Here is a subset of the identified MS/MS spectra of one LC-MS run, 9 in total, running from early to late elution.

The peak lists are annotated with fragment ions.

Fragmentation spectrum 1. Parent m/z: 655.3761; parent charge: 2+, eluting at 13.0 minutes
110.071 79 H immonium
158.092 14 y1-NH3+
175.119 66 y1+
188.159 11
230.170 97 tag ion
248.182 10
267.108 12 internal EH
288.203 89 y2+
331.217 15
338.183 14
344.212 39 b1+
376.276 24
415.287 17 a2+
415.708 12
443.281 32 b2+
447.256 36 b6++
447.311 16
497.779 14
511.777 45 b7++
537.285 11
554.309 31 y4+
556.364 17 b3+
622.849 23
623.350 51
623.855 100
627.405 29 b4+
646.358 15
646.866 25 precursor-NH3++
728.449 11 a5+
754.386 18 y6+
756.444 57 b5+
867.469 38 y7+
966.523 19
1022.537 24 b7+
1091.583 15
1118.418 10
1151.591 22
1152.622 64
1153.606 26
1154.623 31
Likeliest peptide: (tmt)-NVIAEHEIR
Confidence: confident

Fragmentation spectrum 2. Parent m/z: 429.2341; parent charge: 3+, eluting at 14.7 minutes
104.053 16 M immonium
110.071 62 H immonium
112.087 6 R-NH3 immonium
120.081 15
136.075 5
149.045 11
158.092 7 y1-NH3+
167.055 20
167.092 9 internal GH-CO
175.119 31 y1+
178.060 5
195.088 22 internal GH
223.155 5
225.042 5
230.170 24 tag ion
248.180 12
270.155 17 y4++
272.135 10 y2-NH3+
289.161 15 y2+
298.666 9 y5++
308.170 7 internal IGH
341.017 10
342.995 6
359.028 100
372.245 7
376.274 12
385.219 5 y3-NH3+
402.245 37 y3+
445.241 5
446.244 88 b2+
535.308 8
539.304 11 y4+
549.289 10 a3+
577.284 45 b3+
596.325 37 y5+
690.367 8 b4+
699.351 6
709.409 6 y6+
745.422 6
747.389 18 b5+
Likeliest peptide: (tmt)-TDMIGHINR
Confidence: confident

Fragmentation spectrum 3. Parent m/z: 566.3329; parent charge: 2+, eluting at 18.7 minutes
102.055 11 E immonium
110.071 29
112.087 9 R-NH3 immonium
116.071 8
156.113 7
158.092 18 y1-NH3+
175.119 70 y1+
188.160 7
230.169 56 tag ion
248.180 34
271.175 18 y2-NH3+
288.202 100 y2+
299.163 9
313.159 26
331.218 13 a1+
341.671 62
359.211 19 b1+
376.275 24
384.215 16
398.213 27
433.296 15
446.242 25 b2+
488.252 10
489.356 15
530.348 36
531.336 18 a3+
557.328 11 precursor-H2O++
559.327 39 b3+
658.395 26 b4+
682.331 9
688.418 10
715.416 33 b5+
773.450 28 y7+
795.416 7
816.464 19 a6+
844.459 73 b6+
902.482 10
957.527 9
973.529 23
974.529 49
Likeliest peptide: (tmt)-ESIVGEIR
Confidence: confident

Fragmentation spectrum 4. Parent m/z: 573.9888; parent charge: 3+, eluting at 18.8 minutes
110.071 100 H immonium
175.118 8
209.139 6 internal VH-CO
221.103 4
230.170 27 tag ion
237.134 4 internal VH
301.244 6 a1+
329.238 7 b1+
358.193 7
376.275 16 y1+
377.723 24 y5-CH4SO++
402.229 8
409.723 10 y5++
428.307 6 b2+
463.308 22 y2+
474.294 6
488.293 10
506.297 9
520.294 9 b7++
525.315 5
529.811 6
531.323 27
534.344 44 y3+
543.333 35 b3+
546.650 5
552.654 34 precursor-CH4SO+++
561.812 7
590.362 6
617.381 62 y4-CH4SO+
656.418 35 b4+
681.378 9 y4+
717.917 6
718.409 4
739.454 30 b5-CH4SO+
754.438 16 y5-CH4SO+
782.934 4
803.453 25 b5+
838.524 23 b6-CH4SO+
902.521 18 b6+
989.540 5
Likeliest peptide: (tmt)-VVDLM(ox)VHM(ox)ASK(tmt)
Confidence: confident

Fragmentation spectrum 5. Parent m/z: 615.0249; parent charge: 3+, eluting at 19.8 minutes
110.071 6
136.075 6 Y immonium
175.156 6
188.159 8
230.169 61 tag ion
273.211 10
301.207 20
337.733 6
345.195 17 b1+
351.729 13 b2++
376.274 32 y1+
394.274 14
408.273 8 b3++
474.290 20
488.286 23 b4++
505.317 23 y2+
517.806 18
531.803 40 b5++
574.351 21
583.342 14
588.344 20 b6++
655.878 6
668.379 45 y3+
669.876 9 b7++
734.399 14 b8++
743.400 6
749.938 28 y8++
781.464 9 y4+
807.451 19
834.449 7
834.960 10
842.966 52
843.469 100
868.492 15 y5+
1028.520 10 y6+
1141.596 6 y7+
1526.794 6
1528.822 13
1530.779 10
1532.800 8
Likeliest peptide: (tmt)-DK(tmt)LC(cam)SIYEK(tmt)
Confidence: confident

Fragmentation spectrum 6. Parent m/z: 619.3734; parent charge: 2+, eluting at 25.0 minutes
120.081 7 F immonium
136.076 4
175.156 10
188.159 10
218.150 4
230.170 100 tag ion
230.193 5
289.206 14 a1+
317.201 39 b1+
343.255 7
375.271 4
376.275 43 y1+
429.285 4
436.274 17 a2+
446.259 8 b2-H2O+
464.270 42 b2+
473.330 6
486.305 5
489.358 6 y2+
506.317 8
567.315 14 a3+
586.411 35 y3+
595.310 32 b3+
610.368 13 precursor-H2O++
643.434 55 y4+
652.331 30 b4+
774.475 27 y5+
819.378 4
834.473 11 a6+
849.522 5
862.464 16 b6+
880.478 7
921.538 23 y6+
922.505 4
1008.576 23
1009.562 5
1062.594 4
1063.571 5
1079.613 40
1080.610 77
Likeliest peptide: (tmt)-SFMGPLK(tmt)
Confidence: confident

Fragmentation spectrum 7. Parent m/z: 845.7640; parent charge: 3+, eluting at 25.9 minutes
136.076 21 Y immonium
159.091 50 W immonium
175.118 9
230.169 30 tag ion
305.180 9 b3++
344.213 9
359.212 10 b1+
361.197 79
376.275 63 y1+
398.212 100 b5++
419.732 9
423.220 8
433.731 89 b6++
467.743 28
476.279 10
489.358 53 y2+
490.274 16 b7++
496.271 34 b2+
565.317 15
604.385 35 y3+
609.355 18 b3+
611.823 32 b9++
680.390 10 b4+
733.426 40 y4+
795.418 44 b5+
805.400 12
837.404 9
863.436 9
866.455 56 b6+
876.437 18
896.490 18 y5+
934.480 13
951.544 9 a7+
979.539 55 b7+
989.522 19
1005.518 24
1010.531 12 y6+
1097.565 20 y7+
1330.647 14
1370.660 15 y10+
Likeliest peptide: (tmt)-EHIADAIWGSESNYEDIK(tmt)
Confidence: confident

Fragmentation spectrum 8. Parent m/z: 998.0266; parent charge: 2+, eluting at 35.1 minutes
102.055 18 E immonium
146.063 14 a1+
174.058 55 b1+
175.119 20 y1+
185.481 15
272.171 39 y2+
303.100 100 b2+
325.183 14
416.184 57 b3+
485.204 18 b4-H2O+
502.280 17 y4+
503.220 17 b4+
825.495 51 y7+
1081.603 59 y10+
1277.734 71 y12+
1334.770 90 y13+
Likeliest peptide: (ac)-MEISSAGPVGAQPLLMVPR
Confidence: confident

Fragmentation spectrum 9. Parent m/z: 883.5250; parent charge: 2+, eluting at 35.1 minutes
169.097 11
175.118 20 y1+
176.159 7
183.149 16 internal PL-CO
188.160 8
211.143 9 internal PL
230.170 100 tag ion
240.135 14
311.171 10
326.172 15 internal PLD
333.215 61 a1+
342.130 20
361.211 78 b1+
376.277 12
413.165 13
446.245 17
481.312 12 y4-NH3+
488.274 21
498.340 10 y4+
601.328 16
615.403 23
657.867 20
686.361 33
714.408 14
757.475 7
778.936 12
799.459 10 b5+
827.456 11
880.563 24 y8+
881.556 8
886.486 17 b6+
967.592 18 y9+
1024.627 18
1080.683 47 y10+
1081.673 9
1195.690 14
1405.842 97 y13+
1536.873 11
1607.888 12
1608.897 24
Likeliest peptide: (tmt)-MPLDLSPLATPIIR
Confidence: confident

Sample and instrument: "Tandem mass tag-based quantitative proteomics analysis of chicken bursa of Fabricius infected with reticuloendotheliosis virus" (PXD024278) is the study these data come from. Source organism: Gallus gallus. Experimental condition: strain: specific-pathogen-free chicken; material: bursa of Fabricius; fraction: 5. The peptides come from proteins digested with trypsin. Fragment spectra were generated by HCD and measured on Q Exactive Plus.